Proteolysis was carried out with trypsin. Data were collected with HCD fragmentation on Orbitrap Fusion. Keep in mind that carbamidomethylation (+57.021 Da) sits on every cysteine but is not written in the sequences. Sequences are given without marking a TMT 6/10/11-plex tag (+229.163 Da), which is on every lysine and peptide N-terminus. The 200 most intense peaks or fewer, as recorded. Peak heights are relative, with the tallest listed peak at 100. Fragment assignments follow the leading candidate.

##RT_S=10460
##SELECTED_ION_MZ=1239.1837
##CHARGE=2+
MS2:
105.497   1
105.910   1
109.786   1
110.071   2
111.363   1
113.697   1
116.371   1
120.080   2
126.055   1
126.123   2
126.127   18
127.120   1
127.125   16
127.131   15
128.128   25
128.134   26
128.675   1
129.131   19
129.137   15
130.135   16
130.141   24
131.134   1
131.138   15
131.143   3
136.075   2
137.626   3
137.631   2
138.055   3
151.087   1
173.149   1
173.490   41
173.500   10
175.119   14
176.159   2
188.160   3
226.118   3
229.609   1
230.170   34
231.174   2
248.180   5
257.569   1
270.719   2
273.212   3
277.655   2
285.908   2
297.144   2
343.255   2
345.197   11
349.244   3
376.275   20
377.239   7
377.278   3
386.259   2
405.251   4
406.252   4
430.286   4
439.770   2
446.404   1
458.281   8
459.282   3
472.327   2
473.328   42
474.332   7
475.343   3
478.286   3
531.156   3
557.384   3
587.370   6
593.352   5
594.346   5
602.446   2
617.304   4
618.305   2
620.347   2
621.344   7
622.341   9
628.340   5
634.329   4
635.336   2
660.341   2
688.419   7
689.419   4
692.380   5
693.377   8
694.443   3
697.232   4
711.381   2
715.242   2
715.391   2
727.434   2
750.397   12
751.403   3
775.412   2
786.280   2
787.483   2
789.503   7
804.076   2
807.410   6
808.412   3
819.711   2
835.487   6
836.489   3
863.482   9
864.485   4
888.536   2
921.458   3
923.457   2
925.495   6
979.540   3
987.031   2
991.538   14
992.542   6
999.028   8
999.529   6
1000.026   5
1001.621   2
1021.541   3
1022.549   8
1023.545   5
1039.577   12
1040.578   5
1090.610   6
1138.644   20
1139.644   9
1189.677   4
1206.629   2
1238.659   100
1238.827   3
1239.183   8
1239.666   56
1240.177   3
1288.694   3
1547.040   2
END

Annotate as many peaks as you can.
y1: 376.275
y2: 473.328
y3: 587.370
y4: 688.419
y5: 787.483
y6: 888.536
y7: 1001.621
y10: 1288.694
b1: 377.239
b2: 478.286
b4: 622.341
b5: 693.377
b6: 750.397
b7: 863.482
b8: 991.538
b9: 1090.610
b10: 1189.677
a1: 349.244
a4: 594.346
a7: 835.487
precursor(2+): 1239.183
immonium F: 120.080
intact tag: 230.170
tag reporter: 126.123
tag reporter: 126.127
tag reporter: 127.120
tag reporter: 127.125
tag reporter: 127.131
tag reporter: 128.128
tag reporter: 128.134
tag reporter: 129.131
tag reporter: 129.137
tag reporter: 130.135
tag reporter: 130.141
tag reporter: 131.134
tag reporter: 131.138
tag reporter: 131.143
intact tag M+1: 231.174
y1 M+1: 377.278
y2 M+1: 474.332
y4 M+1: 689.419
b6 M+1: 751.403
a7 M+1: 836.489
b7 M+1: 864.485
b8 M+1: 992.542

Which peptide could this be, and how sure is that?
FTGSAGIQVVGDDLTVTNPK, 99%

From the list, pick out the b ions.
b1, b2, b4, b5, b6, b7, b8, b9 and b10.

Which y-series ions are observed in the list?
y1, y2, y3, y4, y5, y6, y7 and y10.